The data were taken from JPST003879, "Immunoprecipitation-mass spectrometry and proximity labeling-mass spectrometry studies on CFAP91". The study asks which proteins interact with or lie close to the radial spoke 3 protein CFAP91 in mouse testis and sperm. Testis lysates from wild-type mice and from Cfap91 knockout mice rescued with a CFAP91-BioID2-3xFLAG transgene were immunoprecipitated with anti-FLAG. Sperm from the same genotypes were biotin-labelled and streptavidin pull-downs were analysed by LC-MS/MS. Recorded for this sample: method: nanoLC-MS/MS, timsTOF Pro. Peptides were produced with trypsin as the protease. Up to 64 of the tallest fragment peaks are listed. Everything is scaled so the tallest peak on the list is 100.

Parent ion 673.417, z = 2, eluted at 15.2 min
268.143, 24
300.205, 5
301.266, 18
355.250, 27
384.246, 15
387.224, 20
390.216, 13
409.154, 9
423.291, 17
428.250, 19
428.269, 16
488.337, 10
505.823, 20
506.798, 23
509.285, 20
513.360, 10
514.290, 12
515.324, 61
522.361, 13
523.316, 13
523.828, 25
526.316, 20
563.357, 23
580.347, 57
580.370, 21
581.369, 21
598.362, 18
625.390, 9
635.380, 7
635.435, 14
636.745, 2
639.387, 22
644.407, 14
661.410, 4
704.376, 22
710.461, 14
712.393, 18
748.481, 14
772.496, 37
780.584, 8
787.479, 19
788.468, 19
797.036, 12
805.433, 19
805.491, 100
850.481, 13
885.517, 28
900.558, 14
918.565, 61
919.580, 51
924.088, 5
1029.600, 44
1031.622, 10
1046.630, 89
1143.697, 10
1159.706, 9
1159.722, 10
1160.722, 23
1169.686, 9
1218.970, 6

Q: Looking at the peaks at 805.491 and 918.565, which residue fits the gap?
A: The match is leucine or isoleucine (L/I): gap 113.074, residue mass 113.084.

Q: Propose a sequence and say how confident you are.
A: SVLQLGNIVFKK, 99%

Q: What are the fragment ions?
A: b4+ at 428.250, b5-H2O+ at 523.316, y9++ at 523.828, b6-H2O+ at 580.347, y10++ at 580.370, b6+ at 598.362, b7+ at 712.393, y6+ at 748.481, y7-NH3+ at 788.468, y7+ at 805.491, y8+ at 918.565, y9-NH3+ at 1029.600, y9+ at 1046.630, y10+ at 1159.722

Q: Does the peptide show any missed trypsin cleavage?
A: It contains 1, located after K11.

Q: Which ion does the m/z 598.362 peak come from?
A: The annotation at m/z 598.362 is b6+, which stands for the first 6 residues (SVLQLG), charge 1+.

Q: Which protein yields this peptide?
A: Myosin-11 (Myh11, O08638), residues 352 to 363.

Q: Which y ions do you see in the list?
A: y6, y7, y8, y9 and y10.